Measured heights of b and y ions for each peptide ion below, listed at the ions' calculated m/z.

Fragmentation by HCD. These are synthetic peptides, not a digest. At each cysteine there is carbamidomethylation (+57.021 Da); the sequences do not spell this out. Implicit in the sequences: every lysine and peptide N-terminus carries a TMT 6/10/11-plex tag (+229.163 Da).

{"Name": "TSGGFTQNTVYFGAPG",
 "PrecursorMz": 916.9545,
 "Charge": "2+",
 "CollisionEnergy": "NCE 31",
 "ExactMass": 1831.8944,
 "data": [[173.092,1.00,"y(2)"],[244.129,0.04,"y(3)"],[331.218,0.03,"b(1)"],[532.293,0.09,"b(4)"],[679.361,0.14,"b(5)"],[780.409,0.12,"b(6)"],[908.468,0.23,"b(7)"],[1022.510,0.11,"b(8)"],[1123.558,0.18,"b(9)"],[1222.627,0.30,"b(10)"],[1385.690,0.09,"b(11)"],[1532.758,0.04,"b(12)"],[1589.780,0.06,"b(13)"],[1660.817,0.08,"b(14)"]]}

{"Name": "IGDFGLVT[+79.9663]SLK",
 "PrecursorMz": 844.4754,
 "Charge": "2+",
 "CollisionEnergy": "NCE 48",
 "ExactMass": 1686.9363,
 "data": [[343.254,0.46,"b(1)"],[376.276,0.43,"y(1)"],[400.276,0.16,"b(2)"],[489.360,0.11,"y(2)"],[515.303,1.00,"b(3)"],[576.392,0.14,"y(3)"],[662.371,0.14,"b(4)"],[719.393,0.39,"b(5)"],[832.477,0.16,"b(6)"],[931.545,0.04,"b(7)"]]}

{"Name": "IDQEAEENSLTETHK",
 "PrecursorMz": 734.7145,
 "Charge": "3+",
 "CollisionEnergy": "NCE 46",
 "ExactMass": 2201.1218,
 "data": [[257.171,0.27,"y(2)(2+)"],[307.695,0.07,"y(3)(2+)"],[343.254,0.25,"b(1)"],[376.276,0.98,"y(1)"],[458.281,0.87,"b(2)"],[513.335,0.43,"y(2)"],[586.340,0.56,"b(3)"],[614.382,0.25,"y(3)"],[715.382,1.00,"b(4)"],[743.425,0.08,"y(4)"],[786.419,0.55,"b(5)"],[844.473,0.15,"y(5)"],[915.462,0.43,"b(6)"],[1044.505,0.17,"b(7)"],[1158.548,0.06,"b(8)"],[1245.580,0.04,"b(9)"]]}

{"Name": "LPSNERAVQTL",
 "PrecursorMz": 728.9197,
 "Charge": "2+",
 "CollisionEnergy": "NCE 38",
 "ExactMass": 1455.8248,
 "data": [[132.102,0.04,"y(1)"],[233.150,0.06,"y(2)"],[343.254,1.00,"b(1)"],[361.208,0.02,"y(3)"],[463.766,0.10,"b(6)(2+)"],[499.285,0.04,"b(7)(2+)"],[527.339,0.02,"b(3)"],[548.819,0.06,"b(8)(2+)"],[612.849,0.12,"b(9)(2+)"],[641.382,0.10,"b(4)"],[663.372,0.04,"b(10)(2+)"],[687.415,0.10,"y(6)"],[770.425,0.08,"b(5)"],[816.457,0.02,"y(7)"],[930.500,0.02,"y(8)"],[1017.532,0.04,"y(9)"],[1114.585,0.98,"y(10)"]]}